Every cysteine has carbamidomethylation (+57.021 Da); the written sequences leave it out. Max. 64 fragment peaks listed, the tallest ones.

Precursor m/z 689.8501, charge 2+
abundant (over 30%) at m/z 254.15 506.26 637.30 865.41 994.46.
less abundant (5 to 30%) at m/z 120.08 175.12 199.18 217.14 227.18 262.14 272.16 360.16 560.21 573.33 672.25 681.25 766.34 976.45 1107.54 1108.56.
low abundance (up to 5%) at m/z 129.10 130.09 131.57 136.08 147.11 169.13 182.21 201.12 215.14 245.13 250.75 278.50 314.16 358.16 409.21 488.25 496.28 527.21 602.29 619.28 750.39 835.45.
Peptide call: GTIIEVEMPFDK (99%)
Modified residues: none
Precursor mass error: +0.5 ppm
Bonds covered: 9 of 11
Peptide ends: one end was not made by the enzyme
Residues whose order the peaks leave open: G1-I3
Peak identities: {"y4": 506.26, "y8": 994.46, "b3-H2O": 254.15, "y7": 865.41, "y5": 637.30, "y9": 1107.54, "y6": 766.34, "internal II": 227.18, "b3": 272.16, "internal VEM": 360.16, "internal II-CO": 199.18, "imm. F": 120.08, "y2": 262.14, "y8-H2O": 976.45, "internal TI": 215.14, "b5-H2O": 496.28, "y1": 147.11, "y4-H2O": 488.25, "y3": 409.21, "internal EVE": 358.16, "internal PF": 245.13, "y1-NH3": 130.09, "y1-H2O": 129.10}

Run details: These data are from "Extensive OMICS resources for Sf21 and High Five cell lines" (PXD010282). Species listed for the study: Spodoptera frugiperda and Trichoplusia ni. Experimental condition: strain: High Five; material: cells; extract: tryptic peptides, high pH reversed-phase prefractionated; method: MaxQuant Andromeda peak list, HCD FTMS. Protein cleavage by trypsin. The peak lists were processed by MaxQuant, which moves fragments of known charge to their 1+ m/z.